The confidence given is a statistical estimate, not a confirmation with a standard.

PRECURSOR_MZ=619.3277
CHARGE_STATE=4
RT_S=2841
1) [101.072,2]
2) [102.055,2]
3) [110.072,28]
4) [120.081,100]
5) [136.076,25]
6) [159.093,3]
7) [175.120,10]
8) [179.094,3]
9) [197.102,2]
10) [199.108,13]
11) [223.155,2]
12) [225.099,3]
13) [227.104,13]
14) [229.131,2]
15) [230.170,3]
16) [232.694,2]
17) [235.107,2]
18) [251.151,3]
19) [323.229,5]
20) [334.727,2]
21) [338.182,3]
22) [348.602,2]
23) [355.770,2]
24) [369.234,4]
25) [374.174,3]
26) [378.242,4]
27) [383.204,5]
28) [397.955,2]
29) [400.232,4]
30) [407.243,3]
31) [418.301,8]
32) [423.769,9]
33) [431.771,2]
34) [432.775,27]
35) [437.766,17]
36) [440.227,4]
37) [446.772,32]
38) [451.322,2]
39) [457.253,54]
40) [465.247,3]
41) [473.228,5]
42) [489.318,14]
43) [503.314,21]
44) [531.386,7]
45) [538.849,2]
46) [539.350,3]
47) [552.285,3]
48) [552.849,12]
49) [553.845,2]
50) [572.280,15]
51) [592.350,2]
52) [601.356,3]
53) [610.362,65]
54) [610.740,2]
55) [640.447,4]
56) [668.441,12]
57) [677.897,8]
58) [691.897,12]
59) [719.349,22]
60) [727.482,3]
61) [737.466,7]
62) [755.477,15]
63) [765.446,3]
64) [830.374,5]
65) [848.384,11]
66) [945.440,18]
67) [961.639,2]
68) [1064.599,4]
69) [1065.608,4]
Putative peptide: [TMTpro]-ILHSHLVDYFPEFDGPQR
Probability correct: 99%
Lower-ranked matches: none
Mods: a TMTpro tag on the N-terminus; Monoisotopic mass: 2473.2715 Da; Bonds covered: 16 of 17; Protein match: Guanine nucleotide-binding protein subunit alpha-11 (Gna11, P21278); Measured neutral mass: 2473.282 Da; Order taken from the database: P16-Q17
Fragment matches: 120.081 [imm(F)]; 610.362 [b8 2+]; 457.253 [y4]; 446.772 [b5 2+]; 110.072 [imm(H)]; 136.076 [imm(Y)]; 719.349 [y6]; 503.314 [b6 2+]; 945.440 [y8]; 437.766 [b5-H2O 2+]; 572.280 [y5]; 755.477 [b4]; 199.108 [internal PE-CO]; 227.104 [internal PE]; 691.897 [b9 2+]; 668.441 [b3]; 552.849 [b7 2+]; 848.384 [y7]; 175.120 [y1]; 418.301 [b1]; 531.386 [b2]; 737.466 [b4-H2O]; 473.228 [y8 2+]; 383.204 [y3-NH3]; 830.374 [y7-H2O]; 369.234 [b4-H2O 2+]; 440.227 [y4-NH3]; 640.447 [a3]; 378.242 [b4 2+]; 400.232 [y3]; 727.482 [a4]; 225.099 [internal HS]; 251.151 [internal LH]; 601.356 [b8-H2O 2+]; 374.174 [internal FPE]; 407.243 [b8 3+]; 465.247 [internal HLVD]; 338.182 [internal LHS]; 101.072 [imm(Q)]; 223.155 [internal LH-CO]; 334.727 [b3 2+]; 197.102 [internal HS-CO]; 229.131 [y4 2+]; 102.055 [imm(E)]

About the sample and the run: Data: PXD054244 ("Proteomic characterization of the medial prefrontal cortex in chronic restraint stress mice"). Sample source (organism): Mus musculus. Recorded for this sample: material: medial prefrontal cortex. Enzyme used for proteolysis: trypsin. Data acquired on Orbitrap Fusion Lumos.